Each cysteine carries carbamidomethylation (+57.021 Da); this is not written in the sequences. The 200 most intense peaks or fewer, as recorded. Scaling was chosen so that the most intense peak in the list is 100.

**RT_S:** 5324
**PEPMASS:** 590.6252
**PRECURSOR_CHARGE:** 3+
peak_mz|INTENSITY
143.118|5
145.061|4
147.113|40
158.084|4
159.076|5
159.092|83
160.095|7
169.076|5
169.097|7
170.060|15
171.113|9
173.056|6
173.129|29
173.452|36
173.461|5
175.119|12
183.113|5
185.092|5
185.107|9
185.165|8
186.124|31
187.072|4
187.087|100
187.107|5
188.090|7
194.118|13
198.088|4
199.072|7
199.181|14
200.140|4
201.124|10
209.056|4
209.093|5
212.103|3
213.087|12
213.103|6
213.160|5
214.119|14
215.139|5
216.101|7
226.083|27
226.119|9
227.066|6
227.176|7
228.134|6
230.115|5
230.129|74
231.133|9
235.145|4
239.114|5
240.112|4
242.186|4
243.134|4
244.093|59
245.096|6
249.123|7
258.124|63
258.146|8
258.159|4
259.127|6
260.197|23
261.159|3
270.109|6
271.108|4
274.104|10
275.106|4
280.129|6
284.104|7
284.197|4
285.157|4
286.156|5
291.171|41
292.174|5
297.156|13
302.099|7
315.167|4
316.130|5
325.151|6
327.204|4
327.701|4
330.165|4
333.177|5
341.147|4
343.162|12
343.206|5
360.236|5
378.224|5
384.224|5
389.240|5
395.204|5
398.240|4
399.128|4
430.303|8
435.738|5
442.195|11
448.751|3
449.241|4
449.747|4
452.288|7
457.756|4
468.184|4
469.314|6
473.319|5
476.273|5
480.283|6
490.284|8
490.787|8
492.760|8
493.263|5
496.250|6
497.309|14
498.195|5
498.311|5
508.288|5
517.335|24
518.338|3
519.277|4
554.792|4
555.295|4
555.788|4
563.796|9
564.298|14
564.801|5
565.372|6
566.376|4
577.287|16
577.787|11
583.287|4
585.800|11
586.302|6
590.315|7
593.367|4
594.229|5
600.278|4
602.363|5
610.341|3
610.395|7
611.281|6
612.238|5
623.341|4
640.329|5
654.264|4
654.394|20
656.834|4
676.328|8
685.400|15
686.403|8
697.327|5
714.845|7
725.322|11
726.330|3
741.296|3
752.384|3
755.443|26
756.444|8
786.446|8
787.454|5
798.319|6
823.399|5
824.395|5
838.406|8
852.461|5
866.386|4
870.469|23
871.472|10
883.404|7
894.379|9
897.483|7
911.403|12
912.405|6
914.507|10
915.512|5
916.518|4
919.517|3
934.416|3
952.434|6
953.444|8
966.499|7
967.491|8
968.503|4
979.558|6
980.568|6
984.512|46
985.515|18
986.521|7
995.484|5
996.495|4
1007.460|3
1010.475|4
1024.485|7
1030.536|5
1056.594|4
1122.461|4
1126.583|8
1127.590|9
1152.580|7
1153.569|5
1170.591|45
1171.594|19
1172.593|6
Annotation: 147.113 is y1; 159.092 is imm. W; 160.095 is imm. W iso1; 230.129 is a2; 231.133 is a2 iso1; 240.112 is b2-H2O; 242.186 is y2-H2O; 258.124 is b2; 258.146 is int(SGI); 259.127 is b2 iso1; 260.197 is y2; 284.197 is int(GIL); 325.151 is int(ENV-H2O); 327.701 is y6²⁺; 343.162 is int(ENV); 378.224 is y7²⁺; 395.204 is int(HSGI); 430.303 is y4; 435.738 is y8²⁺; 468.184 is int(NDTH); 492.760 is y9²⁺; 493.263 is y9²⁺ iso1; 517.335 is y5; 518.338 is y5 iso1; 577.287 is y10-NH3²⁺; 577.787 is y10-NH3²⁺ iso1; 585.800 is y10²⁺; 586.302 is y10²⁺ iso1; 600.278 is b5; 654.394 is y6; 755.443 is y7; 756.444 is y7 iso1; 852.461 is y8-H2O; 870.469 is y8; 871.472 is y8 iso1; 966.499 is y9-H2O; 967.491 is y9-NH3; 984.512 is y9; 985.515 is y9 iso1; 986.521 is y9 iso2; 1152.580 is y10-H2O; 1153.569 is y10-NH3; 1170.591 is y10; 1171.594 is y10 iso1; 1172.593 is y10 iso2
Match: AWENVWNDTHSGILK [secure, 99%]
Modified residues: none
Calculated mass: 1768.8533 Da
Explained intensity: 37%
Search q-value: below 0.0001
Taxon: Fusobacterium nucleatum
Observed mass: 1768.854 Da
Order taken from the database: A1-W2, E3-V5, G12-I13

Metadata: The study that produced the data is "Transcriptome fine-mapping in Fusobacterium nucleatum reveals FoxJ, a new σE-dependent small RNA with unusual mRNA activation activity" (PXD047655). The sample is from Fusobacterium nucleatum subsp. nucleatum ATCC 23726. Sample conditions: strain: ATCC 23726; material: cells; genome: NZ_CP028109.1. Protease used: trypsin. The mass spectrometer used was Orbitrap Fusion, with HCD as the fragmentation method.